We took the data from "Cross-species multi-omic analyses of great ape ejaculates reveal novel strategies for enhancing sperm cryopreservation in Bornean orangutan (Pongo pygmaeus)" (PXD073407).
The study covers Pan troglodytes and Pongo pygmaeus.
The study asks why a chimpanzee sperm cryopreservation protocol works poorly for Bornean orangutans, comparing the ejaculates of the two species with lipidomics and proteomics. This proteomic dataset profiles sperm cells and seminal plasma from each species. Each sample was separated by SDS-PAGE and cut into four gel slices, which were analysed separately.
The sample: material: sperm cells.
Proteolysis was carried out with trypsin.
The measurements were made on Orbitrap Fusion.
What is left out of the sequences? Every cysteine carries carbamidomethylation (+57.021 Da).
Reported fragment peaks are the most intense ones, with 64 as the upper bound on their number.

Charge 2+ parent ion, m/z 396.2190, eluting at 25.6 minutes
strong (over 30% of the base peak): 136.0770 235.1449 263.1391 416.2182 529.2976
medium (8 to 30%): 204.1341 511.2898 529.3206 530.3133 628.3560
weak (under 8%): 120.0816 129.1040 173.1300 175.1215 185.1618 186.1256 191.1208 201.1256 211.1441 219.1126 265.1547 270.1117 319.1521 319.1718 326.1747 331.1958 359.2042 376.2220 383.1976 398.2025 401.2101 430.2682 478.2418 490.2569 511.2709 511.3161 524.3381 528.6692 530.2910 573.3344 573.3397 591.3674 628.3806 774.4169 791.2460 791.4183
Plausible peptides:
1. YVLPDGK (95%)
Modifications: none | Formula: C37H58N8O11 | Monoisotopic mass: 790.4225 Da | Share of listed intensity explained: 79% | Bond coverage: 3 of 6 | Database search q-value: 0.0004 | Precursor neutral mass: 790.423 Da | Order not fixed by the main ion series: Y1-V2, P4-D5, G6-K7
Peak identities: 529.2976 (y5), 235.1449 (a2), 416.2182 (y4), 136.0770 (imm. Y), 263.1391 (b2), 204.1341 (y2), 511.2898 (y5-H2O), 398.2025 (y4-H2O), 376.2220 (b3), 211.1441 (internal LP), 186.1256 (y2-H2O), 265.1547 (y5^2)